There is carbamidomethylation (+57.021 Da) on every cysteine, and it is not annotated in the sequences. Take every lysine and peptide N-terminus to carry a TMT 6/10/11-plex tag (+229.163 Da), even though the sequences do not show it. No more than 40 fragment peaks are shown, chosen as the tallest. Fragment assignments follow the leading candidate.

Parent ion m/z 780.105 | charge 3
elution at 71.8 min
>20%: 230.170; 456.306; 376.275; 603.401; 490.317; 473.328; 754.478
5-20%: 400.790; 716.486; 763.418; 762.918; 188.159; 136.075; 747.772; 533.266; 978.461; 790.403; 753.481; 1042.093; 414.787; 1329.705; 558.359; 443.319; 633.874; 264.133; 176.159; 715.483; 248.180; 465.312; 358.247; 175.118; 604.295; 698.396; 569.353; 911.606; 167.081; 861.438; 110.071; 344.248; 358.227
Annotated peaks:
* 376.28 = y1
* 490.32 = y2
* 603.40 = y3
* 716.49 = y4
* 1329.71 = y9
* 358.23 = b2
* 715.48 = b3
* 358.25 = b3++
* 414.79 = b4++
* 763.42 = y11-H3PO4++
* 911.61 = b5-H3PO4
* 456.31 = b5-H3PO4++
* 569.35 = b7-H3PO4++
* 633.87 = b8-H3PO4++
* 698.40 = b9-H3PO4++
* 762.92 = b10-H3PO4++
* 230.17 = intact tag
Best candidate: GAKLT[Phospho]PEEEEILNK 99%
Calculated monoisotopic mass: 2337.2801 Da
Share of listed intensity explained: 62%
Backbone bonds with an ion: 8 of 13
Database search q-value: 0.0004
From protein: Small ribosomal subunit protein eS8 (RPS8, P62241)
Residues: 126-139
Species: Homo sapiens

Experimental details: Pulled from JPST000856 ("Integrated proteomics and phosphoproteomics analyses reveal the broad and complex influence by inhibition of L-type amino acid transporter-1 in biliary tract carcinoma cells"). Sample from Homo sapiens. Recorded for this sample: strain: KKU-213; material: biliary tract cancer cells; extract: IMAC phosphopeptide enrichment. Proteins were digested with trypsin. The mass spectrometer was Q Exactive.